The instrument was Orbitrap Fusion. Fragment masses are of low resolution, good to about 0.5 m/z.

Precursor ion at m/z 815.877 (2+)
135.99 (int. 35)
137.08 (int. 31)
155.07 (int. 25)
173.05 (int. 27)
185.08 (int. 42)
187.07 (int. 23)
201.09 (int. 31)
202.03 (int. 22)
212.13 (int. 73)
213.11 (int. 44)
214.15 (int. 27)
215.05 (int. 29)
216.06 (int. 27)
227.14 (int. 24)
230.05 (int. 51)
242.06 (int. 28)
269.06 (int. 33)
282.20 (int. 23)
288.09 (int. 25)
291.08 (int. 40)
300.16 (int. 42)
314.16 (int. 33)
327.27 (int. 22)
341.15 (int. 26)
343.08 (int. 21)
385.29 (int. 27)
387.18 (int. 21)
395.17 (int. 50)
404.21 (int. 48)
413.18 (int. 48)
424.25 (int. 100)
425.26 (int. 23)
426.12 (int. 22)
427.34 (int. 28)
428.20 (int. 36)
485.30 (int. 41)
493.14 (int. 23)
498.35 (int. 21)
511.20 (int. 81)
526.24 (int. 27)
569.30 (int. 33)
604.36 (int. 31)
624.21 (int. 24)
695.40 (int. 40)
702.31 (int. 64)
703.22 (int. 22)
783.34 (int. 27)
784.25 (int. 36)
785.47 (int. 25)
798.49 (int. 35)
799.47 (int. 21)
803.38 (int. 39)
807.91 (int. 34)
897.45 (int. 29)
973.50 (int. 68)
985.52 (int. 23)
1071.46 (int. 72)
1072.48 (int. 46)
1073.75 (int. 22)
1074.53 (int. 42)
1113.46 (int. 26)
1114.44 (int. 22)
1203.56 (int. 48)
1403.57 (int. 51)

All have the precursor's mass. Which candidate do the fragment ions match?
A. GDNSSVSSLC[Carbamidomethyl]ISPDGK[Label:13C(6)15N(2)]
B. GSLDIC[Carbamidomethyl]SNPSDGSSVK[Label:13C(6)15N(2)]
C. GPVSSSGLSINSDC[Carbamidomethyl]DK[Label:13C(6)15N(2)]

A

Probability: 99%
Peak assignments:
mz,ion
424.25,y4
511.20,y5
212.13,y2
1071.46,y10
1072.48,y10+i
784.25,y7
269.06,b3-H2O
897.45,y8
173.05,b2
155.07,y1
624.21,y6
425.26,y4+i
493.14,y5-H2O or y9^2
327.27,y3